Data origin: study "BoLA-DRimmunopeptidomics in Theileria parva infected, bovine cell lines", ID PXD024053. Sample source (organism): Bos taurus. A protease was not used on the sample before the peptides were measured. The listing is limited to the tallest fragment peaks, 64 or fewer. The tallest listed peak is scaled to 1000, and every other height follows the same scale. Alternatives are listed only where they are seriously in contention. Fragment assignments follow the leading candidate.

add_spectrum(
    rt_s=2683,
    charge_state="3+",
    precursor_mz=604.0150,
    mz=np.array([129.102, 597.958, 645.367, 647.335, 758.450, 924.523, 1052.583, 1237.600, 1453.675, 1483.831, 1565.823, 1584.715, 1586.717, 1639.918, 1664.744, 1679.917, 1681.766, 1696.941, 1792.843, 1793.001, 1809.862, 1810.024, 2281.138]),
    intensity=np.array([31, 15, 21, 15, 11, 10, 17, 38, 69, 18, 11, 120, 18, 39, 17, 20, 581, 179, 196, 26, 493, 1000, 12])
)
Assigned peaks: 645.367 is y5 | 758.450 is y6 | 1483.831 is y12 | 1639.918 is y14 | 1696.941 is y15 | 924.523 is b9 | 1052.583 is b10 | 1679.917 is y15-17 | 1810.024 is precursor
Suggested sequence: IGGVLRAEQQIKDNLR
Reliability: probable
Modified residues: none
Formula: C77H136N26O24
Calculated mass: 1809.0221 Da
Precursor error: +0.6 ppm
Intensity explained: 44%
Bond coverage: 6 of 15
From protein: Nuclear receptor coactivator 4 (NCOA4, A0A3Q1M777)
Position in protein: 31-46
Precursor neutral mass: 1809.023 Da